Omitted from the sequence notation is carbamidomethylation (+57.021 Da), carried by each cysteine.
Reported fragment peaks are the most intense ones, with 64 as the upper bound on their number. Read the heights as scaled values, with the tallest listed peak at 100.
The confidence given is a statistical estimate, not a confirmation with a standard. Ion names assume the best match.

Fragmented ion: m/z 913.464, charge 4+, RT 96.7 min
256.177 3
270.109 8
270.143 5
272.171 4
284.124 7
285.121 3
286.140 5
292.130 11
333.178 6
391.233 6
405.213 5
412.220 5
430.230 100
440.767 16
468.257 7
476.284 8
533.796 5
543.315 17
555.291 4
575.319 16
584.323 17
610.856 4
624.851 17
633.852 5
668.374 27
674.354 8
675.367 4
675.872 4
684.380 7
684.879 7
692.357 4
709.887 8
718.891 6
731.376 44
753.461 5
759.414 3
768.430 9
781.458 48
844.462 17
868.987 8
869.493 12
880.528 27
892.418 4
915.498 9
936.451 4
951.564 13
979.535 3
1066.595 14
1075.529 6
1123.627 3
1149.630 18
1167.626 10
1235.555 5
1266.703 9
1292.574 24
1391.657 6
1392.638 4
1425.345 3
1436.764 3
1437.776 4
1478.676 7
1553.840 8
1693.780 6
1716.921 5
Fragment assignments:
* 333.178 = y3 +DAK
* 430.230 = y4 +P
* 543.315 = y5 +I
* 674.354 = y6 +M
* 731.376 = y7 +G
* 844.462 = y8 +I
* 915.498 = y9 +A
* 1075.529 = y10 +C
* 1235.555 = y11 +C
* 1292.574 = y12 +G
* 1391.657 = y13 +V
* 1478.676 = y14 +S
* 1693.780 = y16 +SQ
* 256.177 = b2 +RV
* 468.257 = b4 +PD
* 555.291 = b5 +S
* 668.374 = b6 +L
* 781.458 = b7 +I
* 391.233 = b7++
* 880.528 = b8 +V
* 440.767 = b8++
* 951.564 = b9 +A
* 476.284 = b9++
* 1066.595 = b10 +D
* 533.796 = b10++
* 584.323 = b11++ +T
* 1266.703 = b12 +V
* 633.852 = b12++
* 684.380 = b13++ +T
* 1716.921 = b16 +SVY
* 979.535 = b18++ +QI
* 412.220 = y4-H2O
* 1149.630 = b11-H2O
* 575.319 = b11-H2O++
* 624.851 = b12-H2O++
* 675.872 = b13-NH3++
* 1436.764 = b14-H2O
* 718.891 = b14-H2O++
* 768.430 = b15-H2O++
* 753.461 = a7
* 284.124 = internal PDA
* 286.140 = internal VAD
* 292.130 = internal YQ
* 405.213 = internal YQI
* 684.879 = b13++ isotope
* 1437.776 = b14-H2O isotope
Possible sequences:
1. RVPDSLIVADTVTSVYQISQSVGCCAIGMIPDAK | 99%
PTMs: only the fixed ones
Molecular formula: C156H260N42O52S3
Calculated monoisotopic mass: 3649.8154 Da
Intensity explained: 86%
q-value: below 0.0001
Observed mass: 3649.827 Da
Order not fixed by the main ion series: R1-V2, P3-D4, S14-Y16, Q17-I18, S19-Q20, D32-K34

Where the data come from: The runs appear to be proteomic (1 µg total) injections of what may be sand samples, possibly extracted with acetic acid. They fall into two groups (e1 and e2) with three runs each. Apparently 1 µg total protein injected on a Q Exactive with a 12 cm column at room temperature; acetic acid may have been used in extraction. The proteins were cleaved with trypsin. Precursor fragmentation: HCD.